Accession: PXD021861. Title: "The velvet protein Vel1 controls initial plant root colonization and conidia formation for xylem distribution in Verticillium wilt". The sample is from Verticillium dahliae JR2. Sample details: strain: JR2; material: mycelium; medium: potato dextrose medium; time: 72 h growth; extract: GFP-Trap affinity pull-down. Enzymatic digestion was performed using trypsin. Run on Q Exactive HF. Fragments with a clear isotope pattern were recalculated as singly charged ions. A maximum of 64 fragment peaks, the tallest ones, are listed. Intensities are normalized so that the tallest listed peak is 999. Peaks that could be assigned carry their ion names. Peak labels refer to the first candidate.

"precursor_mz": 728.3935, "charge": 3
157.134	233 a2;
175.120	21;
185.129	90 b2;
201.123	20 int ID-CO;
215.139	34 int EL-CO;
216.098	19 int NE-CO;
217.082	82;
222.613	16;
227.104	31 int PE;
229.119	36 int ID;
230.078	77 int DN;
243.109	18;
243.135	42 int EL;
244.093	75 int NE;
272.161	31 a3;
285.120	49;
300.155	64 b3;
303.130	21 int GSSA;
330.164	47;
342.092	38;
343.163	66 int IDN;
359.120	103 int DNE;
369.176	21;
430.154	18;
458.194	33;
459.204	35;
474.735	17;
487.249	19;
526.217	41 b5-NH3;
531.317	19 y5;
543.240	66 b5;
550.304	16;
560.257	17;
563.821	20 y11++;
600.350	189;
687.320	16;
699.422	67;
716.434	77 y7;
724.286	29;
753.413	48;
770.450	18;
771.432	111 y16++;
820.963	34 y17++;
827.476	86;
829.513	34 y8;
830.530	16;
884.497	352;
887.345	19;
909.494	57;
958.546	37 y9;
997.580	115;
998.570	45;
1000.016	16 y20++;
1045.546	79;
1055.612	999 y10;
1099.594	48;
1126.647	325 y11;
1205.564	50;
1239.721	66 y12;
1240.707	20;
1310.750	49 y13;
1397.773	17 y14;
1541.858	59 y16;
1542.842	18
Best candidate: AIDNEVGSSALAPELGKVEGVK - 99%
Molecular formula: C94H159N25O34; Calculated mass: 2182.1481 Da; Matched intensity: 63%; Protein match: S5 DRBM domain-containing protein (BJF96_g287, A0A2J8CHZ8); Protein positions: 272-293; Organism: Verticillium dahliae; Neutral mass: 2182.159 Da